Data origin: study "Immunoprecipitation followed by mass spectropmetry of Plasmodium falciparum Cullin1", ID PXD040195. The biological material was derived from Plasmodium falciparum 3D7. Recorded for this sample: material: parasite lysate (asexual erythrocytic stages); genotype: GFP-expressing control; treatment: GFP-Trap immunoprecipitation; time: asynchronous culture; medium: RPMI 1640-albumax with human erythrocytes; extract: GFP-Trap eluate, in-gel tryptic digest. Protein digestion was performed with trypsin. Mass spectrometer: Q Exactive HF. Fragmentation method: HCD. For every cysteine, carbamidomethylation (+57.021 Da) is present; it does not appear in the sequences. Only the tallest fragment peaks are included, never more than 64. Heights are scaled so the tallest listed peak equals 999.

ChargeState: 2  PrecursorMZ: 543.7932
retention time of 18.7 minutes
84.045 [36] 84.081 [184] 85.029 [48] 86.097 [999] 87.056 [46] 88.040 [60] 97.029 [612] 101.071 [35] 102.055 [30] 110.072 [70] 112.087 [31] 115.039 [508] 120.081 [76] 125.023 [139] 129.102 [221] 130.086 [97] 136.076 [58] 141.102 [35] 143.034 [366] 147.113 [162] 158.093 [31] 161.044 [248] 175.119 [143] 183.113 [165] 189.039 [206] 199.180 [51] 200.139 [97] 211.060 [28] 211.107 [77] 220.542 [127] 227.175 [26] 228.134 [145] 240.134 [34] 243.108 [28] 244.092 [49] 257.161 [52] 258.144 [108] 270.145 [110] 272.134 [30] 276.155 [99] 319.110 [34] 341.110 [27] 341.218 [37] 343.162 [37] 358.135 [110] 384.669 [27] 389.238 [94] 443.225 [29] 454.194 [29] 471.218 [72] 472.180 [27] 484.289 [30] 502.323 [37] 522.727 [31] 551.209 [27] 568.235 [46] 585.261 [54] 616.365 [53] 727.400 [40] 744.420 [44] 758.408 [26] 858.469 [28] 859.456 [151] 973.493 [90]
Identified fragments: 147.113 (y1+) | 276.155 (y2+) | 389.238 (y3+) | 502.323 (y4+) | 616.365 (y5+) | 744.420 (y6+) | 859.456 (y7+) | 973.493 (y8+) | 228.134 (b2+) | 343.162 (b3+) | 471.218 (b4+) | 585.261 (b5+) | 129.102 (y1-H2O+) | 130.086 (y1-NH3+) | 258.144 (y2-H2O+) | 727.400 (y6-NH3+) | 211.107 (b2-NH3+) | 454.194 (b4-NH3+) | 568.235 (b5-NH3+) | 200.139 (a2+) | 443.225 (a4+) | 341.218 (internal-NLI) | 358.135 (internal-NDQ) | 472.180 (internal-NDQN) | 84.045 (imm(E-H2O)) | 84.081 (imm(K-NH3)) | 86.097 (imm(L/I)) | 87.056 (imm(N)) | 88.040 (imm(D)) | 101.071 (imm(Q)) | 102.055 (imm(E))
Interpretation: LNDQNLIEK
Chance of being right: 99%
Mods: none; Calculated mass: 1085.5717 Da; Explained intensity: 49%; Bond coverage: 8 of 8; Protein: Plasmodium RESA N-terminal domain-containing protein (PF3D7_0831400, C0H4Z7); Protein's organism: Plasmodium falciparum; Stretches of unproven order: none